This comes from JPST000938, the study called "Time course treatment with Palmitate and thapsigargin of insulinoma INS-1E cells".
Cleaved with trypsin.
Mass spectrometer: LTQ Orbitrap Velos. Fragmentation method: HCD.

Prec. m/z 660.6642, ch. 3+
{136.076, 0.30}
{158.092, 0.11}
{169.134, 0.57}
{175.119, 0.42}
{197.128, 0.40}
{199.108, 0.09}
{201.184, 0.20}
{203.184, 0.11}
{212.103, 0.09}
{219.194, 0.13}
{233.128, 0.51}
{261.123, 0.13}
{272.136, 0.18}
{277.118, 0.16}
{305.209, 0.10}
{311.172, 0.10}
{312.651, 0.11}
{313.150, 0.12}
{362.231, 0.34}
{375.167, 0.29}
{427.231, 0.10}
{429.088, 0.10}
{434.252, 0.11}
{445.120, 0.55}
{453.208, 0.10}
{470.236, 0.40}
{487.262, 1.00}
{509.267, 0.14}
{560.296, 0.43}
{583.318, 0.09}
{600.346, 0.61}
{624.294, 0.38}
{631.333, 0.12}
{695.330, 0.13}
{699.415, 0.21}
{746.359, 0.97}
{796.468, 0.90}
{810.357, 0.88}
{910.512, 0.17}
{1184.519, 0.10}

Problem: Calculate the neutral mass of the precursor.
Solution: (m/z − 1.00728) × 3 = 1978.971 Da.

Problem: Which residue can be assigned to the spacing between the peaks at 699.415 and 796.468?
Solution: The residue mass of proline (P) is 97.053, which matches the gap of 97.053.

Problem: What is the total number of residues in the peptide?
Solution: 15 residues.

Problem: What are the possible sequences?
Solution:
  [+304.2054]-GM[+15.9949]DADPYNPVLPTNR - 0.99

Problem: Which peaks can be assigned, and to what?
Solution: 175.12 [y1], 487.26 [y4], 600.35 [y5], 699.42 [y6], 796.47 [y7], 910.51 [y8], 362.23 [b1], 509.27 [b2], 624.29 [b3], 695.33 [b4], 810.36 [b5], 1184.52 [b8], 158.09 [y1-NH3], 272.14 [y2-NH3], 470.24 [y4-NH3], 583.32 [y5-NH3], 560.30 [b3-CH4SO], 631.33 [b4-CH4SO], 746.36 [b5-CH4SO], 169.13 [int(PV-CO)], 197.13 [int(PV)], 199.11 [int(PT)], 212.10 [int(NP)], 233.13 [int(PY-CO)], 261.12 [int(PY)], 311.17 [int(NPV)], 313.15 [int(PTN)], 375.17 [int(PYN)], 136.08 [imm(Y)], 305.21 [intact tag]